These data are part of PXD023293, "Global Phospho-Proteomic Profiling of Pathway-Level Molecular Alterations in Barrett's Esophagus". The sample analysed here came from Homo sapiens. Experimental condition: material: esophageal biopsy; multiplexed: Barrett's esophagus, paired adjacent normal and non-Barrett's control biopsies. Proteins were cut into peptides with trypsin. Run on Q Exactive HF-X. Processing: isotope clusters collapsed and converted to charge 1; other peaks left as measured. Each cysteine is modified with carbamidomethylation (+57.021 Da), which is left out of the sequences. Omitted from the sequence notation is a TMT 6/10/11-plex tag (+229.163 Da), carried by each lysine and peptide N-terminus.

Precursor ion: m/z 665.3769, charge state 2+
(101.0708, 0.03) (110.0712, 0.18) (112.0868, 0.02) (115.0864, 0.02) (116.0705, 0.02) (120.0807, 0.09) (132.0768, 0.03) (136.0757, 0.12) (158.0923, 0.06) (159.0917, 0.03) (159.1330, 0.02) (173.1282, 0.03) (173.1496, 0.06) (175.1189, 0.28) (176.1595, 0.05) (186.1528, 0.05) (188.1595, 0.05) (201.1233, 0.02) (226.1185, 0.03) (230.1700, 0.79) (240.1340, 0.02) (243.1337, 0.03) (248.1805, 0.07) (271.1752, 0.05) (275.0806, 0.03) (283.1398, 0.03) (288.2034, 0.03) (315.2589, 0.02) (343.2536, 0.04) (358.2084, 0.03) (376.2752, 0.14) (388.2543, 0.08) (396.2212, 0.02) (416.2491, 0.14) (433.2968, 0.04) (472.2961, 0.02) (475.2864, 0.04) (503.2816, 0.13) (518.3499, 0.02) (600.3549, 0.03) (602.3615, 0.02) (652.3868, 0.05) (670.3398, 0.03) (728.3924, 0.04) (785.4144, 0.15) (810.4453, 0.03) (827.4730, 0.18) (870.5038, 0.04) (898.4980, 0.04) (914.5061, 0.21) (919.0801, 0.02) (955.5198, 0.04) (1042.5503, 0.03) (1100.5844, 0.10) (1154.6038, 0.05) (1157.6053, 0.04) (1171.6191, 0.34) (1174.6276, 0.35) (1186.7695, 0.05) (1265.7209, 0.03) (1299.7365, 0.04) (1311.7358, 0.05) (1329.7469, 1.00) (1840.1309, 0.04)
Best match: WSPQGIGSLR (0.99)
Modifications: only the fixed ones
Precursor mass error: -0.8 ppm
Share of listed intensity explained: 59%
Cleavages seen: 8 of 9
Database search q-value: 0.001
Source protein: Beta/gamma crystallin domain-containing protein 2 (CRYBG2, Q8N1P7)
Position in protein: 1055-1064
Neutral mass: 1328.739 Da
Ion assignments:
immonium Q: 101.0708
immonium R-NH3: 112.0868
y1-NH3: 158.0923
immonium W: 159.0917
y1: 175.1189
cleaved tag: 230.1700
y2-NH3: 271.1752
PQG internal: 283.1398
y2: 288.2034
y3-NH3: 358.2084
a1: 388.2543
PQGI internal: 396.2212
b1: 416.2491
a2: 475.2864
b2: 503.2816
y6: 602.3615
b4: 728.3924
b5: 785.4144
y8-NH3: 810.4453
y8: 827.4730
a6: 870.5038
b6: 898.4980
y9: 914.5061
b7: 955.5198
b8: 1042.5503
prec: 1329.7469